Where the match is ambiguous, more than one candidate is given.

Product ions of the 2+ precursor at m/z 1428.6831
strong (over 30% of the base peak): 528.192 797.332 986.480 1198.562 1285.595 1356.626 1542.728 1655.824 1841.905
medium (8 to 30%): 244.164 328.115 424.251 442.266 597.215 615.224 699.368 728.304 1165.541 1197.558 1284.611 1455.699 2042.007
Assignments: 244.164 y2 | 328.115 internal PDD | 424.251 y4-H2O | 442.266 y4 | 528.192 internal PDDAE | 615.224 internal PDDAES | 699.368 y6 | 797.332 b8-H2O | 986.480 y9 | 1198.562 y11 | 1285.595 y12 | 1356.626 y13 | 1455.699 y14 | 1542.728 y15 | 1655.824 y16 | 1841.905 y18 | 2042.007 y20
Top hit: SLSPDDAESLSVLSVASPDTAN[Deamidated]QEPTPK - 0.85
PTMs: deamidation on N22; Calculated monoisotopic mass: 2855.3560 Da; Precursor mass error: -1.5 ppm; Share of listed intensity explained: 92%; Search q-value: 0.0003; Observed mass: 2855.352 Da

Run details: The study's record names Macaca mulatta and Rattus norvegicus. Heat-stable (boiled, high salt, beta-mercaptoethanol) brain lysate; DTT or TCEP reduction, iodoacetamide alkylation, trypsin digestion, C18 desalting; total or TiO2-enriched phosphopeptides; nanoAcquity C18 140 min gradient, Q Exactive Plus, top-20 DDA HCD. Experimental condition: material: dorsolateral prefrontal cortex; time: 19.5 years of age; age group: aged, low tau phosphorylation; extract: heat-stable fraction, total lysate (unenriched). Protein cleavage by trypsin.